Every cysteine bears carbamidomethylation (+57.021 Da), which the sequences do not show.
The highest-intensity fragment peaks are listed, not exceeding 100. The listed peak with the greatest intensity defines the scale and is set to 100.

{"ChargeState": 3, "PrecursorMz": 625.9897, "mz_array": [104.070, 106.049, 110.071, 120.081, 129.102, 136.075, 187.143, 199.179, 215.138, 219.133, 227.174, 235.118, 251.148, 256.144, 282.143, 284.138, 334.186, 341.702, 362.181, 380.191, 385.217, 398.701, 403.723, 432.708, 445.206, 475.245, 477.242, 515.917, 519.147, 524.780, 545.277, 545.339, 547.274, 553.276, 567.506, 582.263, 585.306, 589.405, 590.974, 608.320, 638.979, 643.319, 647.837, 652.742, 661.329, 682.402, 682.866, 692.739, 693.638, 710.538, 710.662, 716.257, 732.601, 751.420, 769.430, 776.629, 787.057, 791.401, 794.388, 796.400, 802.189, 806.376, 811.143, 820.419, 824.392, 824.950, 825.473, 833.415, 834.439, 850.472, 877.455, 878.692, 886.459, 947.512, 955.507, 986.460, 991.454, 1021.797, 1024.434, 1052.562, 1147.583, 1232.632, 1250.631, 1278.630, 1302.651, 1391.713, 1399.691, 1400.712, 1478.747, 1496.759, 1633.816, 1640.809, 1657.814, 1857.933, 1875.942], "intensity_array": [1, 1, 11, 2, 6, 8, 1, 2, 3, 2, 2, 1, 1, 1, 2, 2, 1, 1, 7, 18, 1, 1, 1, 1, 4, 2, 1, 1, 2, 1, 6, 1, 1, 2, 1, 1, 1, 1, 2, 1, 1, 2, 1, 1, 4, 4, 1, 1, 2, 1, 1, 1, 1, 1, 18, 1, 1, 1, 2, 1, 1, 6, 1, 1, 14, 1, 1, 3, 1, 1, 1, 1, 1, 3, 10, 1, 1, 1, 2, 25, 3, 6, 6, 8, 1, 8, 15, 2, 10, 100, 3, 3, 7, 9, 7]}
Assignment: ELHPPSYPWSHRGLLS 99%
Modified residues: none
Error: +2.4 ppm
Intensity explained: 74%
Bonds covered: 12 of 15
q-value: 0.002
Protein match: Cytochrome c1, heme protein, mitochondrial (CYC1, P08574)
Location: 88-103
Neutral mass: 1874.947 Da
Residues the ladder does not order: E1-L2, R12-L14
Matched peaks: 106.049 [y1], 110.071 [imm(H)], 136.075 [imm(Y)], 199.179 [internal LL-CO], 215.138 [a2], 219.133 [y2], 227.174 [internal LL], 235.118 [internal HP], 251.148 [internal LH], 256.144 [internal PW-CO], 282.143 [internal PPS], 284.138 [internal PW], 341.702 [y6++], 362.181 [b3-H2O], 380.191 [b3], 385.217 [y7++], 445.206 [internal PPSY], 477.242 [b4], 545.277 [y14+++], 545.339 [y5], 608.320 [y10++], 643.319 [b6-H2O], 661.329 [b6], 682.402 [y6], 751.420 [y7-H2O], 769.430 [y7], 796.400 [a7], 806.376 [b7-H2O], 824.392 [b7], 955.507 [y8], 1052.562 [y9], 1302.651 [y11], 1399.691 [y12], 1478.747 [y13-H2O], 1496.759 [y13], 1633.816 [y14], 1640.809 [b14-NH3], 1657.814 [b14], 1875.942 [parent]

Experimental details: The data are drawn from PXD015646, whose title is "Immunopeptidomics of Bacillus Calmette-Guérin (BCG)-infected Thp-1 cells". Experimental condition: organism: Homo sapiens infected with Mycobacterium bovis BCG; strain: THP-1; material: macrophage-like cells (PMA-differentiated); treatment: infection with BCG-GFP; extract: HLA class I-bound peptides (W6/32 immunoprecipitation); fraction: pooled odd HPLC fractions. The samples were not digested with a protease. Spectrometer: Orbitrap Fusion Lumos.